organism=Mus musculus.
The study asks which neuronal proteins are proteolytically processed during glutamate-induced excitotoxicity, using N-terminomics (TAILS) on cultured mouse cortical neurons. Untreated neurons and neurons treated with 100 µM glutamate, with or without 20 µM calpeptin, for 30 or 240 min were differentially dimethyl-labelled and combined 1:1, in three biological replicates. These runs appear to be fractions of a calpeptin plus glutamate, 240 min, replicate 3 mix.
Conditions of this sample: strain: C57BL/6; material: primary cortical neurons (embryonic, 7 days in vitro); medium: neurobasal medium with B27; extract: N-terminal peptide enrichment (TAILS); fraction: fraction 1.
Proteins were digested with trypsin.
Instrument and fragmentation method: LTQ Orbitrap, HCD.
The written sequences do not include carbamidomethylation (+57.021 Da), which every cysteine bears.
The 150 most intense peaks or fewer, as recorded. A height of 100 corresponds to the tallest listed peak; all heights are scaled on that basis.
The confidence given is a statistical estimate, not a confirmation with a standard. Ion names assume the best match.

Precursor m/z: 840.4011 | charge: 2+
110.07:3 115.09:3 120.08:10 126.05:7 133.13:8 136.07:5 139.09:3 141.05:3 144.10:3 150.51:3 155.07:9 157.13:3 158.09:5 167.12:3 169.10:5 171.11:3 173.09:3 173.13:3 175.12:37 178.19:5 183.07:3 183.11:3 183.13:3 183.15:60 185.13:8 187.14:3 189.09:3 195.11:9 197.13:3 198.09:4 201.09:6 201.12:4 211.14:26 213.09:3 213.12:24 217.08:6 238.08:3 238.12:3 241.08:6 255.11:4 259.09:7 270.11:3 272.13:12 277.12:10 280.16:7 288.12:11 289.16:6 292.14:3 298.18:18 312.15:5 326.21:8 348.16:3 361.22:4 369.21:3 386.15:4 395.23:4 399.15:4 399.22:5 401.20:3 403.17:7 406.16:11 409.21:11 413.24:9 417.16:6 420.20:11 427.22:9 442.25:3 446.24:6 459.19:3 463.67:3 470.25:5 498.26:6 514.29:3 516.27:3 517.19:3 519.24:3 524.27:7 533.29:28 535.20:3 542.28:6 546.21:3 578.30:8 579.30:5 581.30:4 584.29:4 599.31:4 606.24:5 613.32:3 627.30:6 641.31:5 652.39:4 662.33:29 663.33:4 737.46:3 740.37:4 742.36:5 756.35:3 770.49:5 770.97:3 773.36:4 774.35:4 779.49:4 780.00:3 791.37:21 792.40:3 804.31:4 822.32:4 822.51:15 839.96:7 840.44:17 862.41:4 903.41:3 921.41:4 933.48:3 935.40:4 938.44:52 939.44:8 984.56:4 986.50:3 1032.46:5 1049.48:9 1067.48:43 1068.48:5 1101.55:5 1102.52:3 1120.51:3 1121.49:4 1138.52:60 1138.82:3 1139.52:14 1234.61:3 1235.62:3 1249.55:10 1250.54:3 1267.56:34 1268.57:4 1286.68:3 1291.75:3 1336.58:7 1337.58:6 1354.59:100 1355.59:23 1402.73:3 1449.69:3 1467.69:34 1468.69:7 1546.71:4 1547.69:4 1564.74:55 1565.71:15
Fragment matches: no ion series assigned
Ranking: unknown